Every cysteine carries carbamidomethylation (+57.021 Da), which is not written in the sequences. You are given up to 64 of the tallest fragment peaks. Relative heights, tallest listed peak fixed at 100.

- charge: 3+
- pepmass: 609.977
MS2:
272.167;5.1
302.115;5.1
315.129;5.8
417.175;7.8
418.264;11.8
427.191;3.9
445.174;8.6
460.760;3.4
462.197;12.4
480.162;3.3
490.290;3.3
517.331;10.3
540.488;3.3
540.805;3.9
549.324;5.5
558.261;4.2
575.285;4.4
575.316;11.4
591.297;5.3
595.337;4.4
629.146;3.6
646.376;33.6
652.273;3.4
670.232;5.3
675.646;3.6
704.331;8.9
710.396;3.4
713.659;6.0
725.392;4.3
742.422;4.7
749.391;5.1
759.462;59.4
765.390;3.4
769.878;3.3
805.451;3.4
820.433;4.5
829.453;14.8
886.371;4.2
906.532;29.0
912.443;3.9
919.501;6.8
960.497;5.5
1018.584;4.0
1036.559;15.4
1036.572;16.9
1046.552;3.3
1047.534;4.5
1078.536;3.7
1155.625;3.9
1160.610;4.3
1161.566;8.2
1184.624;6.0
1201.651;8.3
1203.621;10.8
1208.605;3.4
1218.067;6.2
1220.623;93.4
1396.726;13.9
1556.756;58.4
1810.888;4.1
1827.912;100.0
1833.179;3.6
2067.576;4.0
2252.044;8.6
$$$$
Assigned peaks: y4 2+ = 272.167; y7 +AAG = 742.422; y8 +S = 829.453; y13 = 1396.726; y14 +C = 1556.756; b7 = 886.371; y7-NH3 = 725.392; y14-H2O 2+ = 769.878; parent = 1827.912
Candidates, best first:
  GK[hydroxyisobutyryl]CTTDHISAAGPWLK (weak, 40%)
  other (weak, 60%)
Neutral mass: 1826.909 Da

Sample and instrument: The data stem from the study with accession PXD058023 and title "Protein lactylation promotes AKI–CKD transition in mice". The material is from Mus musculus. The sample: material: kidney. Protease used: trypsin. What were the spectra measured on? timsTOF Pro. These are deconvoluted peaks, so an ion of higher charge, the precursor included, can appear at its 1+ m/z.